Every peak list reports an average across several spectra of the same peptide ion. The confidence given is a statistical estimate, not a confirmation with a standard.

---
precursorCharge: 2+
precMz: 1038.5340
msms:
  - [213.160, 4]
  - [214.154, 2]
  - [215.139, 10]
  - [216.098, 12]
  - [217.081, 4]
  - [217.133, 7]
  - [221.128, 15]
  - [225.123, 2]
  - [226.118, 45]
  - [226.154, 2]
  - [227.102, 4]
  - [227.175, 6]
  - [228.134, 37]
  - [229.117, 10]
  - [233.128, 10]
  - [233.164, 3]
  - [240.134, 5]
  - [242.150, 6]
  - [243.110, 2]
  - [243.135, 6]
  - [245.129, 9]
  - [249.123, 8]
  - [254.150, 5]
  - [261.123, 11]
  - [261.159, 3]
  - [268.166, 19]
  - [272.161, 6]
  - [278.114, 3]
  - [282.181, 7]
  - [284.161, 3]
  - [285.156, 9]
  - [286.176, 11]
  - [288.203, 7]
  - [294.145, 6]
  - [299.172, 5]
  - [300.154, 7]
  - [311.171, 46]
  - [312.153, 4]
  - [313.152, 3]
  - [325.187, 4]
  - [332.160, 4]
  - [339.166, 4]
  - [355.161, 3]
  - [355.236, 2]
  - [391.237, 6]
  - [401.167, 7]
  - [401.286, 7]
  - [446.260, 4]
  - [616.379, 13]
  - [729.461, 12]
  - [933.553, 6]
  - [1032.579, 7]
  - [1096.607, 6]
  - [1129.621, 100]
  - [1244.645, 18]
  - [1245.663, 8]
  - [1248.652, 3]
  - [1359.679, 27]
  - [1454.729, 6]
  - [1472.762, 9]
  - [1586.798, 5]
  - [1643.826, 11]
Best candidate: ALTFGNLDDPSSEISQLLR - very high, 99%
Molecular formula: C90H146N24O32 | Calculated mass: 2075.0535 Da | Share of listed intensity explained: 43% | Backbone bonds with an ion: 12 of 18 | Stretches of unproven order: A1-T3, S11-E13, S15-Q16, L18-R19
Marked peaks: y10 (1129.621), y12 (1359.679), b3-H2O (268.166), y11 (1244.645), y5 (616.379), y6 (729.461), y15 (1643.826), b3 (286.176), y13 (1472.762), int(GNL) (285.156), y11 iso1 (1245.663), y2 (288.203), y3 (401.286), y9 (1032.579), int(PSSE) (401.167), y14 (1586.798), int(QLL) (355.236)

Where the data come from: The sample was prepared from Escherichia coli. Fragmentation type: HCD.